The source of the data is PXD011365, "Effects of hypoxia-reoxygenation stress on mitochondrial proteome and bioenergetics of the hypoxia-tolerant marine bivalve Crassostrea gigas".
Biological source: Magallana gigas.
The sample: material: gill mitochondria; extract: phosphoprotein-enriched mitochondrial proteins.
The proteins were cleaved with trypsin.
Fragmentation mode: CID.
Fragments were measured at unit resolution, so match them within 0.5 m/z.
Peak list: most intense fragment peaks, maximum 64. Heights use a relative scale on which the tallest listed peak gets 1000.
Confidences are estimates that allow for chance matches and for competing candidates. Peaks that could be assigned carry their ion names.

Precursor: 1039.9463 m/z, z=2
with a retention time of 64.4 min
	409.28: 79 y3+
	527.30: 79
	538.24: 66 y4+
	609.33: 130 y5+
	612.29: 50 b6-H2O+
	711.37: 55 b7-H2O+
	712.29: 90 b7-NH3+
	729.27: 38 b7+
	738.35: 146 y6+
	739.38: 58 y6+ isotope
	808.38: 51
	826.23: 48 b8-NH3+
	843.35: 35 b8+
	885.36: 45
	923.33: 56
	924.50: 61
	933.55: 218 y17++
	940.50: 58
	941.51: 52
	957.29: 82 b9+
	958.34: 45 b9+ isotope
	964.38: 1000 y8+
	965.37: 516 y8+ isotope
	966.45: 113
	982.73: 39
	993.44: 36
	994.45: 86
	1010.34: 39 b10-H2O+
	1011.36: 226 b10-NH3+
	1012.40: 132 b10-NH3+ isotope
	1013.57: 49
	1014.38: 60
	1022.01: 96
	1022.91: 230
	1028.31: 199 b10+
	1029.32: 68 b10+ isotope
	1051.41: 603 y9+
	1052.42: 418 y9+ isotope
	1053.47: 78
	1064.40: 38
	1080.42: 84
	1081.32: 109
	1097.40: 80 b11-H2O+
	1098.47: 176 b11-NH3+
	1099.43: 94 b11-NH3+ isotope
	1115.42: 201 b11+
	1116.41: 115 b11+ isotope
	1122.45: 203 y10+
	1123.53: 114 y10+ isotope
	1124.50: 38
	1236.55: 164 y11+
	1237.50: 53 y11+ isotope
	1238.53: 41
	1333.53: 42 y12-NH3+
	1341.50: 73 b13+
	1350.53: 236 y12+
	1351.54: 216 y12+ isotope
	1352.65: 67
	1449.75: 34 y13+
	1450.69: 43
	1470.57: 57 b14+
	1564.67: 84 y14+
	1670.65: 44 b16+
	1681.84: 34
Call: NVGEDDVNNASPEEAEAYR
Match confidence: 99%
Mods: none; Theoretical neutral mass: 2077.8825 Da; Precursor mass error: -2.1 ppm; Explained intensity: 79%; Cleavages seen: 12 of 18; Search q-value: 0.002; Termini: one end was not made by the enzyme